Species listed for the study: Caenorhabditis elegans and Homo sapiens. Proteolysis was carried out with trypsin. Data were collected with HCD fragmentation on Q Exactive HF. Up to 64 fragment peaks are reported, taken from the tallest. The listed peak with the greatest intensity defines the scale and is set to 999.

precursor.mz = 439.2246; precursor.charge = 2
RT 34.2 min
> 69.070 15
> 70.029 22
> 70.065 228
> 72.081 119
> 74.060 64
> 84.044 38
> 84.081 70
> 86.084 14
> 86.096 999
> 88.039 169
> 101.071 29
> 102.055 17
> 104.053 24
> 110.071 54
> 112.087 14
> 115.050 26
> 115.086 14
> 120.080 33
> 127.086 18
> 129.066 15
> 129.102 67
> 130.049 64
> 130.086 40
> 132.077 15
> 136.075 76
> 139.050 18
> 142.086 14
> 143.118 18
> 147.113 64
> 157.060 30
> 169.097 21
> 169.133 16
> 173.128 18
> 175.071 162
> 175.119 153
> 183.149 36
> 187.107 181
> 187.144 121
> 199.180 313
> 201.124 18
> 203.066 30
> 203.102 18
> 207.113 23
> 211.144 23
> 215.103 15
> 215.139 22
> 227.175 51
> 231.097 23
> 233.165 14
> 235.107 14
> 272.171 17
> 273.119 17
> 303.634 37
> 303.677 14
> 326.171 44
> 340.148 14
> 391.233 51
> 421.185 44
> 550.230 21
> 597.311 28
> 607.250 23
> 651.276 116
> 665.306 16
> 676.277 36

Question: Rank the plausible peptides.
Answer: LITEMDR (strong, 90%)

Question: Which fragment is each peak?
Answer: Imm-T at 74.060, Imm-E-H2O at 84.044, Imm-L/I at 86.096, Imm-D at 88.039, Imm-E at 102.055, Imm-M at 104.053, Imm-R-NH3 at 112.087, y1 at 175.119, internal IT-CO at 187.144, a2 at 199.180, internal TE-CO at 203.102, internal IT at 215.139, b2 at 227.175, internal TE at 231.097, y2-NH3 at 273.119, y3 at 421.185, y4 at 550.230, y5 at 651.276

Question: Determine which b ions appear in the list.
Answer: b2.

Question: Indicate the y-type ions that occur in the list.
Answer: y1, y3, y4 and y5.